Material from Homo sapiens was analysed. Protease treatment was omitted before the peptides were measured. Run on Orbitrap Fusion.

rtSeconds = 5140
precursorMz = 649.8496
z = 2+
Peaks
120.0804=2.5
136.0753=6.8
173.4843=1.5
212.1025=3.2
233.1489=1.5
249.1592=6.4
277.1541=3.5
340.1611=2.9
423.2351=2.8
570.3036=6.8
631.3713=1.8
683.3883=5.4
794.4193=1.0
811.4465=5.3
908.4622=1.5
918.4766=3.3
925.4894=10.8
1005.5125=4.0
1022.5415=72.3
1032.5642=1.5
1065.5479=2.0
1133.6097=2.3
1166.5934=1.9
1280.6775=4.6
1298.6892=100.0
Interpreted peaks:
ion	m/z
immonium F	120.0804
immonium Y	136.0753
internal-PN	212.1025
a(2)	249.1592
b(2)	277.1541
internal-PNQ	340.1611
y(3)	423.2351
y(4)	570.3036
y(5)	683.3883
y(6)-NH3	794.4193
y(6)	811.4465
y(7)-NH3	908.4622
y(7)	925.4894
y(8)-NH3	1005.5125
y(8)	1022.5415
b(8)	1032.5642
b(9)	1133.6097
p	1298.6892
Plausible peptides: {"YLPNQLFRTF": 0.99}
PTMs: none
Formula: C63H91N15O15
Calculated monoisotopic mass: 1297.6819 Da
Share of listed intensity explained: 93%
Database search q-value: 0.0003
Measured neutral mass: 1297.685 Da